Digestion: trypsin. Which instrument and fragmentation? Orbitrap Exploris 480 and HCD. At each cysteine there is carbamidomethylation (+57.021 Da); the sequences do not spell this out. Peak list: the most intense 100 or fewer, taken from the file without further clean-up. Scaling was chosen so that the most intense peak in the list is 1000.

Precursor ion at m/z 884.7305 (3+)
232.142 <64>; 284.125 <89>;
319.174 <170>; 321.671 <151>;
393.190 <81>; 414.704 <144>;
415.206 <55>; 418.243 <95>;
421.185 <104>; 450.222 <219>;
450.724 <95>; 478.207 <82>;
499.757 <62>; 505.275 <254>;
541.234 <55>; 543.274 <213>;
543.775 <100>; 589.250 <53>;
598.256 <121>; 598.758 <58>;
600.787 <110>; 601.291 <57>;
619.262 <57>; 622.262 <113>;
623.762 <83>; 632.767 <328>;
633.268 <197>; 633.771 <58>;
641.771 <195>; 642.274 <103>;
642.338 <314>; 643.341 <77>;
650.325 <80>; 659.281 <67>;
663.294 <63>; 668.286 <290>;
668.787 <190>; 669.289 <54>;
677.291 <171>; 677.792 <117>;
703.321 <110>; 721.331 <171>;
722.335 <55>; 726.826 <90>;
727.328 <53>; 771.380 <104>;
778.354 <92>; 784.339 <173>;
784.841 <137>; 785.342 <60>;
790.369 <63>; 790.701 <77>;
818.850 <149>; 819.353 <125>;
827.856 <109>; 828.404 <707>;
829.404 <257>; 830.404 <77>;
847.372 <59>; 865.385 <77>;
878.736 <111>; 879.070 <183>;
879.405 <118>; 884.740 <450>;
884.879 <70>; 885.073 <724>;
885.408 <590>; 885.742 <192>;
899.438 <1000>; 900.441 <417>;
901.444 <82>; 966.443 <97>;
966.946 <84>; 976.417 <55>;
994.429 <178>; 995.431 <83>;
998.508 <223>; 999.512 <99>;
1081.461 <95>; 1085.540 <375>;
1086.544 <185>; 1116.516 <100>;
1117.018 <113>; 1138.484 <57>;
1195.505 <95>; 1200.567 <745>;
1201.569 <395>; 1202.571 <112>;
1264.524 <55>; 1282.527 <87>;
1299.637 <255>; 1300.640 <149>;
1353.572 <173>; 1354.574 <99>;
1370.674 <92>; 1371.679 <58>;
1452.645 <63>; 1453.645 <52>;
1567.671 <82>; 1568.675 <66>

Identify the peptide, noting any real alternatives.
* PADHGGSVGSESGGSAVDSVAGEHSVSGR | 0.99

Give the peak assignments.
232.142: y2 | 319.174: y3 | 418.243: y4 | 505.275: y5 | 642.338: y6 | 321.671: y6^2 | 771.380: y7 | 828.404: y8 | 414.704: y8^2 | 899.438: y9 | 450.222: y9^2 | 998.508: y10 | 499.757: y10^2 | 1085.540: y11 | 543.274: y11^2 | 1200.567: y12 | 600.787: y12^2 | 1299.637: y13 | 650.325: y13^2 | 1370.674: y14 | 966.443: y21^2 | 1116.516: y25^2 | 790.369: y26^3 | 284.125: b3 | 421.185: b4 | 478.207: b5 | 622.262: b7 | 721.331: b8 | 778.354: b9 | 865.385: b10 | 994.429: b11 | 1081.461: b12 | 541.234: b12^2 | 1138.484: b13 | 1195.505: b14 | 598.256: b14^2 | 1282.527: b15 | 641.771: b15^2 | 1353.572: b16 | 677.291: b16^2 | 1452.645: b17 | 726.826: b17^2 | 1567.671: b18 | 784.339: b18^2 | 827.856: b19^2 | 703.321: b8-18 | 847.372: b10-18 | 976.417: b11-18 | 589.250: b14-18^2 | 1264.524: b15-18 | 632.767: b15-18^2 | 668.286: b16-18^2 | 818.850: b19-18^2 | 393.190: a4 | 878.736: precursor-18^3 | 884.740: precursor^3 | 415.206: y8^2 M+1 | 450.724: y9^2 M+1 | 543.775: y11^2 M+1 | 598.758: b14^2 M+1 | 601.291: y12^2 M+1 | 633.268: b15-18^2 M+1 | 633.771: b15-18^2 M+2 | 642.274: b15^2 M+1 | 643.341: y6 M+1 | 668.787: b16-18^2 M+1 | 669.289: b16-18^2 M+2 | 677.792: b16^2 M+1 | 722.335: b8 M+1 | 727.328: b17^2 M+1 | 784.841: b18^2 M+1 | 785.342: b18^2 M+2 | 790.701: y26^3 M+1 | 819.353: b19-18^2 M+1 | 829.404: y8 M+1 | 830.404: y8 M+2 | 879.070: precursor-18^3 M+1 | 879.405: precursor-18^3 M+2 | 885.073: precursor^3 M+1 | 885.408: precursor^3 M+2 | 885.742: precursor^3 M+3 | 900.441: y9 M+1 | 901.444: y9 M+2 | 966.946: y21^2 M+1 | 995.431: b11 M+1 | 999.512: y10 M+1 | 1086.544: y11 M+1 | 1117.018: y25^2 M+1 | 1201.569: y12 M+1 | 1202.571: y12 M+2 | 1300.640: y13 M+1 | 1354.574: b16 M+1 | 1371.679: y14 M+1 | 1453.645: b17 M+1 | 1568.675: b18 M+1